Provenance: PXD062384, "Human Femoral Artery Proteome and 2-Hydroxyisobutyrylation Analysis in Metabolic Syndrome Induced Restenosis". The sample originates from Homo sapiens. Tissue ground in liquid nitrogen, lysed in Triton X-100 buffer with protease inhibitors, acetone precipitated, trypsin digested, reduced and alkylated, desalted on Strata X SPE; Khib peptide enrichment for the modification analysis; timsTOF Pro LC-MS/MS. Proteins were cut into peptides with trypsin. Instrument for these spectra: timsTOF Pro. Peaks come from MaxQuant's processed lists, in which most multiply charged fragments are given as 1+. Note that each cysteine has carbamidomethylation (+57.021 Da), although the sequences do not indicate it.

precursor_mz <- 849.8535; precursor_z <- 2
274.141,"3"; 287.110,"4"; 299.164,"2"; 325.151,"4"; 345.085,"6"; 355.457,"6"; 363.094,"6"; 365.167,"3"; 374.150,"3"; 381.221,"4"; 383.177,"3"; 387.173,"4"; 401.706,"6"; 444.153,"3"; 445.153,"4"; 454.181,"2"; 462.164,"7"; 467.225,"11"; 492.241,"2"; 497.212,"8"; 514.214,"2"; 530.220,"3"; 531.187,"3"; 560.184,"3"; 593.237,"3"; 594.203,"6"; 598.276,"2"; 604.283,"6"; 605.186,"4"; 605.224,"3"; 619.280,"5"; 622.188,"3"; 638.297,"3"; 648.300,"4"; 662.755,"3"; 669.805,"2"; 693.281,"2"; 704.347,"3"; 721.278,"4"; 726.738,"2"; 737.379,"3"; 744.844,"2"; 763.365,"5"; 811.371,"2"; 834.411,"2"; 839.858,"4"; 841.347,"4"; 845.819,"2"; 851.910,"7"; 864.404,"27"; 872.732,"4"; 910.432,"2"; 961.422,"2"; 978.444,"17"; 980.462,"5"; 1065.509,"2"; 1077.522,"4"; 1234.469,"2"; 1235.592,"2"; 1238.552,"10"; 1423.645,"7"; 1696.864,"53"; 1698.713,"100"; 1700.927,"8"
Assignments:
467.225  y3 +YER
604.283  y4 +H
864.404  y6 +PY
978.444  y7 +N
1077.522  y8 +V
619.280  y9++ +C
1423.645  y11 +SV
363.094  b3 +CDS
462.164  b4 +V
622.188  b5 +C
721.278  b6 +V
961.422  y7-NH3
345.085  b3-H2O
444.153  b4-H2O
594.203  a5
841.347  parent-NH3++
374.150  int. CVN
593.237  int. YHYE
Match: CDSVCVNPYHYER (confident, 99%)
Modifications: only the fixed ones
Theoretical neutral mass: 1697.6926 Da
Share of listed intensity explained: 29%
Bonds covered: 8 of 12
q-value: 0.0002
Protein match: Mothers against decapentaplegic homolog 4 (SMAD4, Q13485)
Observed mass: 1697.692 Da